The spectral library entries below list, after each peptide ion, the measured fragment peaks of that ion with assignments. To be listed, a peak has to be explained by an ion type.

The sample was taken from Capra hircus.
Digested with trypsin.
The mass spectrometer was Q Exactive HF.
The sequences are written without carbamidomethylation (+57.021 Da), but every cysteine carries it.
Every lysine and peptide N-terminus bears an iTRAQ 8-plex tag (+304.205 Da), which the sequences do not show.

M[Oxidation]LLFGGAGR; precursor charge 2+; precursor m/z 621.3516
112.087 : 220 R-NH3 immonium
158.093 : 405 y1-NH3
175.119 : 569 y1
215.115 : 280 y2-NH3
232.141 : 100 y2
243.110 : 70 internal GGAG
262.119 : 119 internal FGG
286.151 : 118 y3-NH3
305.211 : 226 tag ion
333.158 : 88 internal FGGA
343.172 : 119 y4-NH3
360.199 : 95 y4
400.195 : 169 y5-NH3
417.221 : 491 y5
452.247 : 394 b1
501.332 : 321 b2-CH4SO
547.262 : 184 y6-NH3
564.290 : 708 y6
589.352 : 999 precursor-CH4SO 2+
614.416 : 292 b3-CH4SO
660.347 : 78 y7-NH3
677.374 : 647 y7
761.485 : 88 b4-CH4SO
790.458 : 788 y8
Posterior probability: 99%

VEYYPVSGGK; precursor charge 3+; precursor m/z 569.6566
102.055 : 46 E immonium
136.076 : 999 Y immonium
145.061 : 33 internal SG
169.134 : 295 internal PV-CO
187.108 : 16 internal VS
197.129 : 88 internal PV
254.672 : 12 y2 2+
266.151 : 13 internal PVS-H2O
284.160 : 29 internal PVS
305.208 : 119 tag ion
376.284 : 21 a1
404.278 : 233 b1
451.314 : 83 y1
505.323 : 65 a2
508.336 : 82 y2
533.320 : 527 b2
565.357 : 122 y3
634.381 : 18 y4-H2O
652.390 : 308 y4
668.388 : 152 a3
678.373 : 12 b3-H2O
696.383 : 498 b3
751.452 : 42 y5
831.451 : 106 a4
841.436 : 13 b4-H2O
848.515 : 52 y6
859.447 : 201 b4
Posterior probability: 99%

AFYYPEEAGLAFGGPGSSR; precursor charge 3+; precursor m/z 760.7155
102.055 : 210 E immonium
136.076 : 999 Y immonium
158.094 : 128 y1-NH3
175.119 : 400 y1
199.108 : 305 internal PE-CO
212.104 : 145 internal GGP
227.103 : 387 internal PE
242.150 : 236 internal AGL
259.094 : 212 internal EE
262.153 : 114 y2
356.142 : 491 internal PEE
376.248 : 621 b1
495.319 : 149 a2
503.257 : 134 y5
523.312 : 703 b2
560.280 : 198 y6
600.273 : 163 y7-NH3
617.302 : 477 y7
658.389 : 253 a3
686.378 : 775 b3
764.367 : 502 y8
821.446 : 195 a4
835.407 : 320 y9
849.443 : 786 b4
1005.507 : 180 y11
1076.539 : 133 y12
Posterior probability: 99%

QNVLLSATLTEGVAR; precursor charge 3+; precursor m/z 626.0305
101.071 : 35 Q immonium
112.087 : 42 R-NH3 immonium
131.082 : 57 internal SA-CO
158.093 : 75 y1-NH3
159.077 : 36 internal SA
173.093 : 27 internal AT
173.129 : 21 internal LS-CO
175.119 : 268 y1
183.114 : 44 internal LS-H2O
186.123 : 71 internal NV-CO
187.144 : 99 internal TL-CO
197.129 : 31 internal TL-H2O
199.181 : 34 internal LL-CO
201.124 : 36 internal LS
214.120 : 25 internal NV
215.139 : 54 internal TL
227.175 : 31 internal LL
229.130 : 102 y2-NH3
231.098 : 45 internal TE
242.114 : 86 internal SAT-H2O
246.156 : 63 y2
260.125 : 40 internal SAT
288.119 : 76 internal TEG
327.204 : 31 internal NVL
385.219 : 35 y4-NH3
387.187 : 24 internal TEGV
402.247 : 361 y4
414.738 : 28 y8-H2O 2+
433.268 : 463 b1
513.275 : 30 y5-H2O
514.265 : 28 y5-NH3
519.315 : 88 a2
530.283 : 31 b2-NH3
531.288 : 178 y5
547.311 : 999 b2
614.324 : 27 y6-H2O
615.314 : 30 y6-NH3
618.384 : 211 a3
629.346 : 23 b3-NH3
632.337 : 460 y6
646.379 : 915 b3
731.467 : 42 a4
742.432 : 32 b4-NH3
745.423 : 187 y7
759.463 : 510 b4
828.464 : 35 y8-H2O
846.471 : 275 y8
872.549 : 106 b5
899.499 : 38 y9-H2O
917.507 : 130 y9
941.571 : 72 b6-H2O
942.555 : 24 b6-NH3
959.574 : 31 b6
986.524 : 110 y10-H2O
1004.538 : 296 y10
1099.602 : 65 y11-H2O
1113.658 : 26 b8-H2O
1117.621 : 164 y11
1230.711 : 45 y12
Posterior probability: 99%

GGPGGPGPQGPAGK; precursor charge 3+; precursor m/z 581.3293
101.071 : 26 Q immonium
127.087 : 237 internal GP-CO
141.102 : 139 internal PA-CO
155.081 : 265 internal GP
169.097 : 68 internal PA
198.123 : 69 internal PQ-CO
212.103 : 60 internal GPG
226.119 : 311 internal PQ
269.125 : 19 internal GPGG
283.140 : 119 internal GPQ
309.155 : 19 internal PGGP
338.716 : 132 y4 2+
362.229 : 214 b1
366.177 : 33 internal PGGPG
380.194 : 78 internal PGPQ
391.255 : 44 a2
419.252 : 426 b2
437.213 : 37 internal PGPQG
451.314 : 135 y1
471.270 : 42 y7-NH3 2+
479.783 : 24 y7 2+
508.335 : 433 y2
516.308 : 24 b3
545.331 : 40 a4
556.819 : 17 y9 2+
573.326 : 263 b4
579.372 : 311 y3
602.352 : 153 a5
630.346 : 999 b5
676.425 : 310 y4
699.408 : 16 a6
727.403 : 34 b6
733.446 : 290 y5
756.426 : 72 a7
766.408 : 30 b7-H2O
784.421 : 692 b7
844.480 : 97 y6-NH3
958.556 : 20 y7
981.542 : 29 a9
1009.532 : 47 b9
1066.552 : 36 b10
Posterior probability: 99%